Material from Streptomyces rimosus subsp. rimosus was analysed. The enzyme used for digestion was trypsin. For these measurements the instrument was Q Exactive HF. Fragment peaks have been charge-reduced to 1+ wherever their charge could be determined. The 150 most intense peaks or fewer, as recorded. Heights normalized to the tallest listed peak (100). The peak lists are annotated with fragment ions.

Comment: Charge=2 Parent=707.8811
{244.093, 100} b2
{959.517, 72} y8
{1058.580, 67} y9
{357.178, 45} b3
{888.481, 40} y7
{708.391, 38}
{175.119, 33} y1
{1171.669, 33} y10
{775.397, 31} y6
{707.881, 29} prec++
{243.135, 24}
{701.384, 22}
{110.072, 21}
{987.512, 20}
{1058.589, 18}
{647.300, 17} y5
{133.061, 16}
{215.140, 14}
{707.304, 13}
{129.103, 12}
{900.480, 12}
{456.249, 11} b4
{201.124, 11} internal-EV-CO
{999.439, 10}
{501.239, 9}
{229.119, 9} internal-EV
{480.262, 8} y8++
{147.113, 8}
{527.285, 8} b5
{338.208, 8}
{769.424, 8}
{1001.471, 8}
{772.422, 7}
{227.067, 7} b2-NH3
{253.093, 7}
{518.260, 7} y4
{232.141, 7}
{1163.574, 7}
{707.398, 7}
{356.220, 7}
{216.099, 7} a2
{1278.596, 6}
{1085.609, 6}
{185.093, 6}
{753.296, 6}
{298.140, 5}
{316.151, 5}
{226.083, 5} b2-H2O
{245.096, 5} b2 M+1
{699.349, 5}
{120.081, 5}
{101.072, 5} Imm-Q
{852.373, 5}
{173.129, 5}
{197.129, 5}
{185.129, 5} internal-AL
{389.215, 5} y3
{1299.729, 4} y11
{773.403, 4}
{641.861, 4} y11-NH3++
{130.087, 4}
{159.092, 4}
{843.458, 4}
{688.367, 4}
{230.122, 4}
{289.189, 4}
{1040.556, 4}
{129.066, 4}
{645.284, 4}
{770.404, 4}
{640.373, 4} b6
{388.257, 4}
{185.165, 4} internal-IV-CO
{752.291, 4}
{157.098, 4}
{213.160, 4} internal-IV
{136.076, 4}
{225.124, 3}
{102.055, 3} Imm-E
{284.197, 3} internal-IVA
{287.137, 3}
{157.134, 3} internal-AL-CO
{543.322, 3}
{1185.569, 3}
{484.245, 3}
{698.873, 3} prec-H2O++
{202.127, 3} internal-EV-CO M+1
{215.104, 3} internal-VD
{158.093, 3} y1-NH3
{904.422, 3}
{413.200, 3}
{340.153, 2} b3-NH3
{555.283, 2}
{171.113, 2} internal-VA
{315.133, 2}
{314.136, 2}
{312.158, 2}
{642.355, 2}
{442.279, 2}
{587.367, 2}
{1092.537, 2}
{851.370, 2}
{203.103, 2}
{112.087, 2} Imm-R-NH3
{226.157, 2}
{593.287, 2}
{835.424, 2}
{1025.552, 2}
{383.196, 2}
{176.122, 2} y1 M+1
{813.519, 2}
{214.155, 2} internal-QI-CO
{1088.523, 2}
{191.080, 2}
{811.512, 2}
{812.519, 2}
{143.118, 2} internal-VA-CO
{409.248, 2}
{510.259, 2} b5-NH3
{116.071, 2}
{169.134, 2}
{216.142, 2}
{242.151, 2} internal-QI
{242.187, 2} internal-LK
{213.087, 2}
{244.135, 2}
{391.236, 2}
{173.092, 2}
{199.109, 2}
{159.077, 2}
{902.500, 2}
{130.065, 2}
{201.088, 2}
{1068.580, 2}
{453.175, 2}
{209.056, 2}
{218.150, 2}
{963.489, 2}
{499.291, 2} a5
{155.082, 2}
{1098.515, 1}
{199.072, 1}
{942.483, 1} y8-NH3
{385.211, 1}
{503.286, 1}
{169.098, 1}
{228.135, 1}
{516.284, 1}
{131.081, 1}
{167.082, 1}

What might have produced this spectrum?
DQIVALKEEVDR, 99%

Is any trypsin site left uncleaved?
Uncut after K7; total 1.

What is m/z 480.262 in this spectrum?
The identity of the m/z 480.262 peak is y8++: the last 8 residues (ALKEEVDR), charge 2+.